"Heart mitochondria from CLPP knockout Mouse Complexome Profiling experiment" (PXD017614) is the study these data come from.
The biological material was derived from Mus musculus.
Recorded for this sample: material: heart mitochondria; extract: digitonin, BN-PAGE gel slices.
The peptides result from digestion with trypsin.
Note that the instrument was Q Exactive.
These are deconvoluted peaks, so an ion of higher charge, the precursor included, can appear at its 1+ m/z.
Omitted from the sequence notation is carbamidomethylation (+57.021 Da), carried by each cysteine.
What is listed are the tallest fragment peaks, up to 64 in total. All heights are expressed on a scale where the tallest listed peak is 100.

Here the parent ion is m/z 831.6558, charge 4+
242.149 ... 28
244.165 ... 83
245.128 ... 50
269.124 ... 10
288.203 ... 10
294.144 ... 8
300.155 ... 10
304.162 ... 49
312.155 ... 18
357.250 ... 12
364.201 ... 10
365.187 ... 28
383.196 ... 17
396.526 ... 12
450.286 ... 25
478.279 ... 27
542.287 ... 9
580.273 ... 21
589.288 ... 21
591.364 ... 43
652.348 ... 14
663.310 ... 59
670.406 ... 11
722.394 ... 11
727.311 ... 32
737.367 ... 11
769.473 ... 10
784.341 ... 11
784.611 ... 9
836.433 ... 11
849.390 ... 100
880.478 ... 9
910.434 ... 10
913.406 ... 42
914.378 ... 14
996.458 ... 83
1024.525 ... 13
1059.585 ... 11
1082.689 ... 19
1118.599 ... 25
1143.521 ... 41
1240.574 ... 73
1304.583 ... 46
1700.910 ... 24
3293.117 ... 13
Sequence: ILNHIMAVTTHALDIGAM(ox)TPFFWM(ox)FEER
Confidence: 0.80
Also possible: ILNHIM(ox)AVTTHALDIGAMTPFFWM(ox)FEER 0.05
Taxon: Mus musculus
Fragment matches (top candidate): internal IGA = 242.149; internal ALD = 300.155; y2 = 304.162; a4 = 450.286; b4 = 478.279; y4 = 580.273; b5 = 591.364; y5-CH4SO = 663.310; y5 = 727.311; y6-CH4SO = 849.390; y7-CH4SO = 996.458; y9-CH4SO = 1240.574; y9 = 1304.583; b16 = 1700.910